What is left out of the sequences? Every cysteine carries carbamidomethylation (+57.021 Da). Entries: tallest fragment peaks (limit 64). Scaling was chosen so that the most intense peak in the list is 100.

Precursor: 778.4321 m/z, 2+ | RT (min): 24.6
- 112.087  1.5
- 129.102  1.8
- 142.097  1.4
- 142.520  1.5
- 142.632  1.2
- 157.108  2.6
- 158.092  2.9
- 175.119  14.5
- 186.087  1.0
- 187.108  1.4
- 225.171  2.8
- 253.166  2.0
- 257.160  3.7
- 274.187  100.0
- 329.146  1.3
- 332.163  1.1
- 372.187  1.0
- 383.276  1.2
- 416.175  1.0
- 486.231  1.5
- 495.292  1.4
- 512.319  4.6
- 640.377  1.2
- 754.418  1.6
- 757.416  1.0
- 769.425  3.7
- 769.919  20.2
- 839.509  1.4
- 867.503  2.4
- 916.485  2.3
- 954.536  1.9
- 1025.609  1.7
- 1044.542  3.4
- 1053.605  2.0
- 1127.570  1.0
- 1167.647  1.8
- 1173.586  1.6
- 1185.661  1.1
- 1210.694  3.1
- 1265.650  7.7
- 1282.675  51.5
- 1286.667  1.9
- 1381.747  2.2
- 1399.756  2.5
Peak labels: 112.087 [immonium R-NH3] | 157.108 [y(1)-H2O] | 158.092 [y(1)-NH3] | 175.119 [y(1)] | 186.087 [int. QG] | 187.108 [int. SV] | 253.166 [b(2)-NH3] | 257.160 [y(2)-NH3] | 274.187 [y(2)] | 329.146 [int. VND] | 372.187 [y(3)-NH3] | 383.276 [b(3)] | 416.175 [int. SVND] | 486.231 [y(4)-NH3] | 495.292 [b(4)-NH3] | 512.319 [b(4)] | 640.377 [b(5)] | 754.418 [b(7)] | 769.425 [parent-H2O^2+] | 769.919 [parent-NH3^2+] | 839.509 [a(8)] | 867.503 [b(8)] | 916.485 [y(9)] | 954.536 [b(9)] | 1025.609 [a(10)] | 1044.542 [y(10)] | 1053.605 [b(10)] | 1167.647 [b(11)] | 1173.586 [y(11)] | 1265.650 [b(12)-NH3] | 1282.675 [b(12)] | 1286.667 [y(12)] | 1381.747 [b(13)] | 1399.756 [y(13)]
Possible sequences:
1. RLIEQGGISVNDVR, probability 0.99
Modifications: none | Theoretical neutral mass: 1554.8478 Da | Precursor mass error: +1.2 ppm | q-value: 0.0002 | Protein match: Tyrosine--tRNA ligase (tyrS, A3DDC9) | Organism: Acetivibrio thermocellus

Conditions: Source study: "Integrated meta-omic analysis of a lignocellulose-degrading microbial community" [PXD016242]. Sample conditions: organism: SEM1b microbial consortium (Ruminiclostridium thermocellum, Coprothermobacter proteolyticus, Methanothermobacter thermautotrophicus and others); material: cells from culture; medium: spruce cellulose medium; time: 23 h. The peptides come from proteins digested with trypsin. Instrument used: Q Exactive. Fragmentation used: HCD.